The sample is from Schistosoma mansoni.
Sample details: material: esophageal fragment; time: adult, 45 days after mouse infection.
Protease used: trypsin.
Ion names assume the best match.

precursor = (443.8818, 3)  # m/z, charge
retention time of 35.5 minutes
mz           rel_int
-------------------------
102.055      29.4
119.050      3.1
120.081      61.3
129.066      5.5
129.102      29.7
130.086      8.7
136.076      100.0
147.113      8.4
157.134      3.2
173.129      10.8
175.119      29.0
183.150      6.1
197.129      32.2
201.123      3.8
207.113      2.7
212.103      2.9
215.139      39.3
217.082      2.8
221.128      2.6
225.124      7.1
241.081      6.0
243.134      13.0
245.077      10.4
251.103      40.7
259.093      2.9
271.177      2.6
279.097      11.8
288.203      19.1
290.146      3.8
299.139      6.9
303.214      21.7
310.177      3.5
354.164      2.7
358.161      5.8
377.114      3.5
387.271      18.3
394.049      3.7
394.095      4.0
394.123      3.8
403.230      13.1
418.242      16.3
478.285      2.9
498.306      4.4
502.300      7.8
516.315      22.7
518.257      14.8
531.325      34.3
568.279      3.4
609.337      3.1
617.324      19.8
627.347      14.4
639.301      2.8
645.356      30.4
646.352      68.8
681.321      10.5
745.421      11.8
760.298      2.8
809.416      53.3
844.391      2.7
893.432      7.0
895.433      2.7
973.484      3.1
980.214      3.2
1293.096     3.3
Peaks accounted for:
102.055 imm. E
129.102 y(1)-H2O
130.086 y(1)-NH3
136.076 imm. Y
147.113 y(1)
215.139 a(2)
217.082 internal ED-CO
225.124 b(2)-H2O
243.134 b(2)
245.077 internal ED
251.103 internal DY-CO
279.097 internal DY
303.214 y(2)
358.161 b(3)
418.242 y(3)
531.325 y(4)
646.352 y(5)
809.416 y(6)
Sequence: LEDYYDIDRK
Match confidence: 0.99
Elemental formula: C59H88N14O21; Share of listed intensity explained: 54%; Cleavages seen: 8 of 9; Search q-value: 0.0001; Source protein: Mitochondrial intermembrane space import and assembly protein 40 (G4VA94); Location: 23-32; Taxon: Schistosoma mansoni; Precursor neutral mass: 1328.624 Da
Likely co-fragmented peptide: C[Carbamidomethyl]TDPIKDVVER, charge 3, m/z 444.56; its peaks: y(1) 175.119, b(3) 377.114, y(3) 403.230, y(4) 502.300, y(5) 617.324, y(6) 745.421